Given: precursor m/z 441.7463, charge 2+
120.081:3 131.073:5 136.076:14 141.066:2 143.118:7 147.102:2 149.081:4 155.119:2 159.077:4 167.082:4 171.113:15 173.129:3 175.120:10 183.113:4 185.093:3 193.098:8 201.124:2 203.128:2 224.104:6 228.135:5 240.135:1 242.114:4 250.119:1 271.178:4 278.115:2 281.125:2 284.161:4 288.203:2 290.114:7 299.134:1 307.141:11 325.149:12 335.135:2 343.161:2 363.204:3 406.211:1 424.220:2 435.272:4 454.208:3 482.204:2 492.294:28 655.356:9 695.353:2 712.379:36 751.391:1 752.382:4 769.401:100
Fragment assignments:
m/z 175.12: y1 +R
m/z 288.20: y2 +I
m/z 435.27: y3 +F
m/z 492.29: y4 +G
m/z 655.36: y5 +Y
m/z 712.38: y6 +G
m/z 769.40: y7 +G
m/z 171.11: b2 +LG
m/z 228.14: b3 +G
m/z 271.18: y2-17
m/z 695.35: y6-17
m/z 143.12: a2
m/z 278.12: int GGY
m/z 335.14: int GGYG
m/z 120.08: imm. F
m/z 136.08: imm. Y
Call: LGGYGFIR (99%)
Chemical formula: C42H63N11O10
Calculated monoisotopic mass: 881.4759 Da
Share of listed intensity explained: 69%
Backbone bonds with an ion: 7 of 7
Taxon: Brucella abortus
Neutral mass: 881.478 Da
Order taken from the database: none

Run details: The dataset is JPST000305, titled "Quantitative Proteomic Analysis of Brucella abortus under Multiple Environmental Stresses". Biological source: Brucella abortus. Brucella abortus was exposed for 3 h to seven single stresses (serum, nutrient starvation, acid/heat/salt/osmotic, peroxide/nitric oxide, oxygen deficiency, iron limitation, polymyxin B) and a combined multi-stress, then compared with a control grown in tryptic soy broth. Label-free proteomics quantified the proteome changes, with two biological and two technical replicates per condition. The sample: strain: 104-M; material: cells. Cleaved with trypsin. Mass spectrometer: Q Exactive.